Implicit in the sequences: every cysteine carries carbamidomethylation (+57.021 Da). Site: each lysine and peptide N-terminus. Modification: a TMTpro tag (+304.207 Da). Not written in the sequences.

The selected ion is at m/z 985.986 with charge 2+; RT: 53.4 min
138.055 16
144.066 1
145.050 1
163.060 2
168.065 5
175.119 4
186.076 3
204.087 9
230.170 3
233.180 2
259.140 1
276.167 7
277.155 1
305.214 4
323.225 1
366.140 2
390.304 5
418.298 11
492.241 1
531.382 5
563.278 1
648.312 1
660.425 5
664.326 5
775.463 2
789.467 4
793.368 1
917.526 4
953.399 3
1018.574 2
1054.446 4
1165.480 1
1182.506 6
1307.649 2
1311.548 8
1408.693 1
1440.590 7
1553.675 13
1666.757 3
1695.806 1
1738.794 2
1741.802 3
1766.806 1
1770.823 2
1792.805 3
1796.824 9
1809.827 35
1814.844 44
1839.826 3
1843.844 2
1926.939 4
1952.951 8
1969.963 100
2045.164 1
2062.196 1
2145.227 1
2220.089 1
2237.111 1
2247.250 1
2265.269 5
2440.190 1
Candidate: LLEEQTCETASETR
Estimated confidence: 0.99
Formula: C74[13C]7H136N20[15N]2O32S | Theoretical neutral mass: 1969.9587 Da | Matched intensity: 27% | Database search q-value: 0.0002 | Source protein: A-kinase anchor protein 8 (Akap8, Q63014) | Protein positions: 620-633 | Measured neutral mass: 1969.957 Da
Identified fragments: 175.12 (y1+), 276.17 (y2+), 492.24 (y4+), 563.28 (y5+), 664.33 (y6+), 793.37 (y7+), 953.40 (y8+), 1054.45 (y9+), 1182.51 (y10+), 1311.55 (y11+), 1440.59 (y12+), 1553.68 (y13+), 418.30 (b1+), 531.38 (b2+), 660.43 (b3+), 789.47 (b4+), 917.53 (b5+), 1018.57 (b6+), 1307.65 (b8+), 1408.69 (b9+), 1695.81 (b12+), 259.14 (y2-NH3+), 1165.48 (y10-NH3+), 390.30 (a1+), 305.21 (tag ion)

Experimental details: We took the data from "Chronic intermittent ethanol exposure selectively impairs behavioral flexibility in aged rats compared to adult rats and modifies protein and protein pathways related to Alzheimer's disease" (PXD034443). Sample: Rattus norvegicus. Sample conditions: material: hippocampus; time: young adult (8 weeks old at start); tmt mix: ethanol gavage and water gavage rats; fraction: 12. Digest: trypsin. The experiment used Q Exactive HF as its mass spectrometer.